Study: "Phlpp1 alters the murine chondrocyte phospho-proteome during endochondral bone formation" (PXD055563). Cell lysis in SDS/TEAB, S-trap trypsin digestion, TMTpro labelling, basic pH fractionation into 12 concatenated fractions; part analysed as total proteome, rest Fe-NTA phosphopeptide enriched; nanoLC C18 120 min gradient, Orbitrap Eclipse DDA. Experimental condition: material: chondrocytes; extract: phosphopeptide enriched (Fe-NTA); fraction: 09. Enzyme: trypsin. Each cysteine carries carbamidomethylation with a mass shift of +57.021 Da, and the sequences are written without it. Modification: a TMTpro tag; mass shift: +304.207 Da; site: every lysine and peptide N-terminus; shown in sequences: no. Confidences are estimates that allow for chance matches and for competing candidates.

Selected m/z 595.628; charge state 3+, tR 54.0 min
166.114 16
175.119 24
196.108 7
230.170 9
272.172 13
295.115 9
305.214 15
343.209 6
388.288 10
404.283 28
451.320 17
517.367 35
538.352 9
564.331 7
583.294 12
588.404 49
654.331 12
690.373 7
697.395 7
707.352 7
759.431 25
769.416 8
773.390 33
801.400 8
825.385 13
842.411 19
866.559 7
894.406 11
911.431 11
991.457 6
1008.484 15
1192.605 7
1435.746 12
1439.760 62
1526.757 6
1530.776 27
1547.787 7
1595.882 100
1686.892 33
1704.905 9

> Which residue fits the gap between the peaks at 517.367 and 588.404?
Here the gap is 71.037, a match for alanine (A) with its residue mass of 71.037.

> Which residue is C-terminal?
Arginine, i.e. R.

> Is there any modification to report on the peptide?
Yes, list phosphorylation on S6.

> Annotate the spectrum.
b3: 588.404
b2: 517.367
y6: 773.390
b1: 404.283
y1: 175.119
y7-H3PO4: 842.411
y2²⁺: 166.114
cleaved tag: 305.214

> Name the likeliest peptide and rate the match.
VLAPCS[Phospho]PSEERR - 0.95

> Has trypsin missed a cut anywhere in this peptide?
Missed after R11; count 1.

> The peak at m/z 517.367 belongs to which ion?
m/z 517.367 is b2: the first 2 residues (VL), charge 1+.

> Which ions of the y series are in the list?
y1, y2 and y6.

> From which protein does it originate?
Kinase (Itpkb, B2RXC2), residues 195 to 206.